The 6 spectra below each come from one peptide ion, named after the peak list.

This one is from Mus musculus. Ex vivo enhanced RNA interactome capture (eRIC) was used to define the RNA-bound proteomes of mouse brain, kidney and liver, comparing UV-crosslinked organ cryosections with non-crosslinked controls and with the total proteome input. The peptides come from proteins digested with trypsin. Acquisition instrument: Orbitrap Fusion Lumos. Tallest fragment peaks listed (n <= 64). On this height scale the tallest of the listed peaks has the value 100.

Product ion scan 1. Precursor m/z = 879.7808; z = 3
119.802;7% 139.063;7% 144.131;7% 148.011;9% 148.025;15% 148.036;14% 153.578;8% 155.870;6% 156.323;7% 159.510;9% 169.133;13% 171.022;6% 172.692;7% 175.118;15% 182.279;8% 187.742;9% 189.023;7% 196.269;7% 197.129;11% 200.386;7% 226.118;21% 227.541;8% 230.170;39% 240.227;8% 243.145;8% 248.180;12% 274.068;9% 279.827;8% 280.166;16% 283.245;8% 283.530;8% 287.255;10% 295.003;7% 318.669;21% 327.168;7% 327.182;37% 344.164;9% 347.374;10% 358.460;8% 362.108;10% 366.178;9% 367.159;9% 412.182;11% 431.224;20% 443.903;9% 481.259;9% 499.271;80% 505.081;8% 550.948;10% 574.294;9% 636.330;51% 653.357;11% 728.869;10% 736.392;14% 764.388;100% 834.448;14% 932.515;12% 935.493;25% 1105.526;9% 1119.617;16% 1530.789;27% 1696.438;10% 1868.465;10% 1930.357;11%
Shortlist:
- (tmt)-GPDHQPVM(ox)PQADALTLFSSPQR, probability 90%
Molecular formula: C112[13C]4H182N31[15N]O36S | Measured neutral mass: 2636.321 Da | Order taken from the database: G1-D3, V7-M8, P9-D12, A13-L14, L16-F17, S18-Q21
Labelled peaks:
119.802;7%[?] 139.063;7%[?] 144.131;7%[?] 148.011;9%[?] 148.025;15%[?] 148.036;14%[?] 153.578;8%[?] 155.870;6%[?] 156.323;7%[?] 159.510;9%[?] 169.133;13%[internal PV-CO] 171.022;6%[?] 172.692;7%[?] 175.118;15%[y1] 182.279;8%[?] 187.742;9%[?] 189.023;7%[?] 196.269;7%[?] 197.129;11%[internal PV] 200.386;7%[?] 226.118;21%[internal QP] 227.541;8%[?] 230.170;39%[intact tag] 240.227;8%[?] 243.145;8%[?] 248.180;12%[?] 274.068;9%[?] 279.827;8%[?] 280.166;16%[?] 283.245;8%[?] 283.530;8%[?] 287.255;10%[?] 295.003;7%[?] 318.669;21%[b4++] 327.168;7%[?] 327.182;37%[?] 344.164;9%[internal PVM(ox)] 347.374;10%[?] 358.460;8%[?] 362.108;10%[?] 366.178;9%[?] 367.159;9%[?] 412.182;11%[internal PQAD] 431.224;20%[b6++] 443.903;9%[?] 481.259;9%[b3-H2O] 499.271;80%[b3] 505.081;8%[?] 550.948;10%[?] 574.294;9%[y5] 636.330;51%[b4] 653.357;11%[?] 728.869;10%[?] 736.392;14%[a5] 764.388;100%[b5] 834.448;14%[y7] 932.515;12%[?] 935.493;25%[y8] 1105.526;9%[?] 1119.617;16%[y10] 1530.789;27%[y14] 1696.438;10%[?] 1868.465;10%[?] 1930.357;11%[?]

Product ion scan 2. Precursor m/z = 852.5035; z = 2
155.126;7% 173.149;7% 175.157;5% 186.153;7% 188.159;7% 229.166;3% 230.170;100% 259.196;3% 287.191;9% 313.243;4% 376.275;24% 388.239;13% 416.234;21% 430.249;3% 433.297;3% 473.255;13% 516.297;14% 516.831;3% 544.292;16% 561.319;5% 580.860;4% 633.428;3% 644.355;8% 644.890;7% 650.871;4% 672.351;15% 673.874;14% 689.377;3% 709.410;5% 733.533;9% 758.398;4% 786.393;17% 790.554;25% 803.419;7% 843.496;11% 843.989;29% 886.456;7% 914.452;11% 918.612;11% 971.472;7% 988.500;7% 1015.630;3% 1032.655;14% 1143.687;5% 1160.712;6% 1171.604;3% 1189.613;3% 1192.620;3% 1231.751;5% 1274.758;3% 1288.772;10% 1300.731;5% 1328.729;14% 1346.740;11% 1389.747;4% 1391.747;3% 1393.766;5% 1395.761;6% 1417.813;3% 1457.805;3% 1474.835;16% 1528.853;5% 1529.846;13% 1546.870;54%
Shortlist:
- (tmt)-GEGAQNQGK(tmt)K(tmt), probability 99%
Molecular formula: C64[13C]12H129N18[15N]3O22 | Measured neutral mass: 1702.992 Da | Order taken from the database: none
Labelled peaks:
155.126;7%[?] 173.149;7%[?] 175.157;5%[?] 186.153;7%[?] 188.159;7%[?] 229.166;3%[?] 230.170;100%[intact tag] 259.196;3%[a1] 287.191;9%[b1] 313.243;4%[?] 376.275;24%[y1] 388.239;13%[a2] 416.234;21%[b2] 430.249;3%[?] 433.297;3%[?] 473.255;13%[b3] 516.297;14%[a4] 516.831;3%[y5++] 544.292;16%[b4] 561.319;5%[?] 580.860;4%[y6++] 633.428;3%[?] 644.355;8%[a5] 644.890;7%[y8++] 650.871;4%[?] 672.351;15%[b5] 673.874;14%[?] 689.377;3%[?] 709.410;5%[y9++] 733.533;9%[y2] 758.398;4%[a6] 786.393;17%[b6] 790.554;25%[y3] 803.419;7%[?] 843.496;11%[precursor-H2O++] 843.989;29%[precursor-NH3++] 886.456;7%[a7] 914.452;11%[b7] 918.612;11%[y4] 971.472;7%[b8] 988.500;7%[?] 1015.630;3%[y5-NH3] 1032.655;14%[y5] 1143.687;5%[y6-NH3] 1160.712;6%[y6] 1171.604;3%[?] 1189.613;3%[?] 1192.620;3%[?] 1231.751;5%[y7] 1274.758;3%[?] 1288.772;10%[y8] 1300.731;5%[a9] 1328.729;14%[b9] 1346.740;11%[?] 1389.747;4%[?] 1391.747;3%[?] 1393.766;5%[?] 1395.761;6%[?] 1417.813;3%[y9] 1457.805;3%[?] 1474.835;16%[?] 1528.853;5%[?] 1529.846;13%[?] 1546.870;54%[?]

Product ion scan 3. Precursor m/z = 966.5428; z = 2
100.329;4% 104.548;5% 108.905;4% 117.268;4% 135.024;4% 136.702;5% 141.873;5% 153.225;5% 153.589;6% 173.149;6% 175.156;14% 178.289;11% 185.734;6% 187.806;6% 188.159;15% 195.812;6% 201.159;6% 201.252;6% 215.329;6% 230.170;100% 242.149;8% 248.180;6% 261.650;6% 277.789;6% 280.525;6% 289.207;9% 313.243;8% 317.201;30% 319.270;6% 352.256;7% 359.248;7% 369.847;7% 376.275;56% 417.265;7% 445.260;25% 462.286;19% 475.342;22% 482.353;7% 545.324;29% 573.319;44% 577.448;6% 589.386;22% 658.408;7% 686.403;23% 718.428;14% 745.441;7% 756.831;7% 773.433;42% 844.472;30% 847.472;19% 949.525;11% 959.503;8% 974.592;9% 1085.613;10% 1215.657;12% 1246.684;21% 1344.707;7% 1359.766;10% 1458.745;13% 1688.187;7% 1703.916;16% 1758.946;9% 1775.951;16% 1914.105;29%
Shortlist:
- (tmt)-SQQLSALQEENVK(tmt), probability 99%
Molecular formula: C77[13C]8H144N20[15N]2O28 | Measured neutral mass: 1931.071 Da | Order taken from the database: L7-Q8
Labelled peaks:
100.329;4%[?] 104.548;5%[?] 108.905;4%[?] 117.268;4%[?] 135.024;4%[?] 136.702;5%[?] 141.873;5%[?] 153.225;5%[?] 153.589;6%[?] 173.149;6%[?] 175.156;14%[?] 178.289;11%[?] 185.734;6%[?] 187.806;6%[?] 188.159;15%[?] 195.812;6%[?] 201.159;6%[?] 201.252;6%[?] 215.329;6%[?] 230.170;100%[intact tag] 242.149;8%[internal QL] 248.180;6%[?] 261.650;6%[?] 277.789;6%[?] 280.525;6%[?] 289.207;9%[a1] 313.243;8%[?] 317.201;30%[b1] 319.270;6%[?] 352.256;7%[?] 359.248;7%[y1-NH3] 369.847;7%[?] 376.275;56%[y1] 417.265;7%[a2] 445.260;25%[b2] 462.286;19%[?] 475.342;22%[y2] 482.353;7%[?] 545.324;29%[a3] 573.319;44%[b3] 577.448;6%[?] 589.386;22%[y3] 658.408;7%[a4] 686.403;23%[b4] 718.428;14%[y4] 745.441;7%[a5] 756.831;7%[?] 773.433;42%[b5] 844.472;30%[b6] 847.472;19%[y5] 949.525;11%[?] 959.503;8%[?] 974.592;9%[?] 1085.613;10%[b8] 1215.657;12%[?] 1246.684;21%[y9] 1344.707;7%[?] 1359.766;10%[y10] 1458.745;13%[?] 1688.187;7%[?] 1703.916;16%[?] 1758.946;9%[?] 1775.951;16%[?] 1914.105;29%[?]

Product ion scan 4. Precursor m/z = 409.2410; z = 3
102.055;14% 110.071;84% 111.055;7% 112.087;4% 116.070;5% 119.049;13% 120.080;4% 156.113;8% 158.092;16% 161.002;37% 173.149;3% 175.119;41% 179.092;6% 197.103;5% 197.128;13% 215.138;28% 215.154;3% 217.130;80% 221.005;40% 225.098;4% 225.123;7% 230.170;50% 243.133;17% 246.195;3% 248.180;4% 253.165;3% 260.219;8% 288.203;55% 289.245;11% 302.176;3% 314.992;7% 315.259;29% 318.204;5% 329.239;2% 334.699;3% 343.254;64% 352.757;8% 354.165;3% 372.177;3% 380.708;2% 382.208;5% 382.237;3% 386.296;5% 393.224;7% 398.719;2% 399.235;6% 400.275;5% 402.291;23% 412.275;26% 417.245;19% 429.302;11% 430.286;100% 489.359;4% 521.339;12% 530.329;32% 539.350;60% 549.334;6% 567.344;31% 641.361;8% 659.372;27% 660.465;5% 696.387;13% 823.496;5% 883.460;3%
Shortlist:
- (tmt)-LSHELELR, probability 99%
Molecular formula: C51[13C]4H93N14[15N]O16 | Measured neutral mass: 1224.701 Da | Order taken from the database: none
Labelled peaks:
102.055;14%[imm(E)] 110.071;84%[imm(H)] 111.055;7%[?] 112.087;4%[imm(R-NH3)] 116.070;5%[?] 119.049;13%[?] 120.080;4%[?] 156.113;8%[?] 158.092;16%[y1-NH3] 161.002;37%[?] 173.149;3%[?] 175.119;41%[y1] 179.092;6%[?] 197.103;5%[internal SH-CO] 197.128;13%[?] 215.138;28%[internal EL-CO] 215.154;3%[?] 217.130;80%[?] 221.005;40%[?] 225.098;4%[internal SH] 225.123;7%[internal EL-H2O] 230.170;50%[intact tag] 243.133;17%[internal EL] 246.195;3%[?] 248.180;4%[?] 253.165;3%[?] 260.219;8%[?] 288.203;55%[y2] 289.245;11%[?] 302.176;3%[?] 314.992;7%[?] 315.259;29%[a1] 318.204;5%[?] 329.239;2%[?] 334.699;3%[?] 343.254;64%[b1] 352.757;8%[?] 354.165;3%[internal ELE-H2O] 372.177;3%[internal ELE] 380.708;2%[?] 382.208;5%[?] 382.237;3%[?] 386.296;5%[?] 393.224;7%[?] 398.719;2%[y6++] 399.235;6%[y3-H2O] 400.275;5%[?] 402.291;23%[a2] 412.275;26%[b2-H2O] 417.245;19%[y3] 429.302;11%[?] 430.286;100%[b2] 489.359;4%[?] 521.339;12%[?] 530.329;32%[y4] 539.350;60%[a3] 549.334;6%[b3-H2O] 567.344;31%[b3] 641.361;8%[y5-H2O] 659.372;27%[y5] 660.465;5%[?] 696.387;13%[b4] 823.496;5%[?] 883.460;3%[y7]

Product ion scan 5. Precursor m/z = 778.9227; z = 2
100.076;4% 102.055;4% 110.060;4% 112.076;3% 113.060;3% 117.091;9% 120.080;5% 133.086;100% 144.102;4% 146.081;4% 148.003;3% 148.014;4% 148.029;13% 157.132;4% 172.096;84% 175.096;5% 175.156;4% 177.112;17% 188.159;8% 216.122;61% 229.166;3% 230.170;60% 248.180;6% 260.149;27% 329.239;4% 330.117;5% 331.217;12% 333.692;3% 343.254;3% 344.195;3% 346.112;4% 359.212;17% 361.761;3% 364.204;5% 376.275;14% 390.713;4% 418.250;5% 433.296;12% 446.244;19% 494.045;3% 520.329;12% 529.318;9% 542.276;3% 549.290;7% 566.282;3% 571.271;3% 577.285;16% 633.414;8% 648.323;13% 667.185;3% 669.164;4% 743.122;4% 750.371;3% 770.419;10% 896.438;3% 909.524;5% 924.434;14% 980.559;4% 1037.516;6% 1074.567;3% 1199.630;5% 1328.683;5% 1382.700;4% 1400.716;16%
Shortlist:
- (tmt)-ESMAEFLSGK(tmt), probability 99%
Molecular formula: C63[13C]8H115N13[15N]2O21S | Measured neutral mass: 1555.831 Da | Order taken from the database: E5-F6
Labelled peaks:
100.076;4%[?] 102.055;4%[imm(E)] 110.060;4%[?] 112.076;3%[?] 113.060;3%[?] 117.091;9%[?] 120.080;5%[imm(F)] 133.086;100%[?] 144.102;4%[?] 146.081;4%[?] 148.003;3%[?] 148.014;4%[?] 148.029;13%[?] 157.132;4%[?] 172.096;84%[?] 175.096;5%[?] 175.156;4%[?] 177.112;17%[?] 188.159;8%[?] 216.122;61%[?] 229.166;3%[?] 230.170;60%[intact tag] 248.180;6%[?] 260.149;27%[?] 329.239;4%[?] 330.117;5%[?] 331.217;12%[a1] 333.692;3%[?] 343.254;3%[?] 344.195;3%[?] 346.112;4%[?] 359.212;17%[b1] 361.761;3%[?] 364.204;5%[?] 376.275;14%[y1] 390.713;4%[?] 418.250;5%[a2] 433.296;12%[y2] 446.244;19%[b2] 494.045;3%[?] 520.329;12%[y3] 529.318;9%[?] 542.276;3%[?] 549.290;7%[a3] 566.282;3%[?] 571.271;3%[?] 577.285;16%[b3] 633.414;8%[y4] 648.323;13%[b4] 667.185;3%[?] 669.164;4%[?] 743.122;4%[?] 750.371;3%[?] 770.419;10%[?] 896.438;3%[a6] 909.524;5%[y6] 924.434;14%[b6] 980.559;4%[y7] 1037.516;6%[b7] 1074.567;3%[?] 1199.630;5%[?] 1328.683;5%[?] 1382.700;4%[?] 1400.716;16%[?]

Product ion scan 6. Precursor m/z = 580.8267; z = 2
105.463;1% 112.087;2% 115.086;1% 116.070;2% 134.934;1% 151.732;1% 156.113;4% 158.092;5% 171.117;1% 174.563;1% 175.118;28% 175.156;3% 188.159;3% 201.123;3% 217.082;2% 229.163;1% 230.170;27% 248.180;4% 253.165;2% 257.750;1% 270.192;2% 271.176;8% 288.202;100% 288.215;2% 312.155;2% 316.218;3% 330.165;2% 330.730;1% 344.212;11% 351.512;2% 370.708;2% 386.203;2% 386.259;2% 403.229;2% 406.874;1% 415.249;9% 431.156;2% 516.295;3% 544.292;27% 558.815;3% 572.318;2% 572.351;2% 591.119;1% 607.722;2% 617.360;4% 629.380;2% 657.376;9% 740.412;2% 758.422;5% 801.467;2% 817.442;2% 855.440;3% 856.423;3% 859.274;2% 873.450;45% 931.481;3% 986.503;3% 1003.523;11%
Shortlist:
- (tmt)-NAELTDLR, probability 99%
Molecular formula: C46[13C]4H86N13[15N]O17 | Measured neutral mass: 1159.639 Da | Order taken from the database: none
Labelled peaks:
105.463;1%[?] 112.087;2%[imm(R-NH3)] 115.086;1%[?] 116.070;2%[?] 134.934;1%[?] 151.732;1%[?] 156.113;4%[?] 158.092;5%[y1-NH3] 171.117;1%[?] 174.563;1%[?] 175.118;28%[y1] 175.156;3%[?] 188.159;3%[?] 201.123;3%[?] 217.082;2%[internal TD] 229.163;1%[?] 230.170;27%[intact tag] 248.180;4%[?] 253.165;2%[?] 257.750;1%[?] 270.192;2%[y2-H2O] 271.176;8%[y2-NH3] 288.202;100%[y2] 288.215;2%[?] 312.155;2%[internal LTD-H2O] 316.218;3%[a1] 330.165;2%[internal LTD] 330.730;1%[?] 344.212;11%[b1] 351.512;2%[?] 370.708;2%[?] 386.203;2%[y3-NH3] 386.259;2%[?] 403.229;2%[y3] 406.874;1%[?] 415.249;9%[b2] 431.156;2%[?] 516.295;3%[a3] 544.292;27%[b3] 558.815;3%[?] 572.318;2%[precursor-NH3++] 572.351;2%[?] 591.119;1%[?] 607.722;2%[?] 617.360;4%[y5] 629.380;2%[a4] 657.376;9%[b4] 740.412;2%[b5-H2O] 758.422;5%[b5] 801.467;2%[?] 817.442;2%[y7] 855.440;3%[b6-H2O] 856.423;3%[b6-NH3] 859.274;2%[?] 873.450;45%[b6] 931.481;3%[?] 986.503;3%[?] 1003.523;11%[?]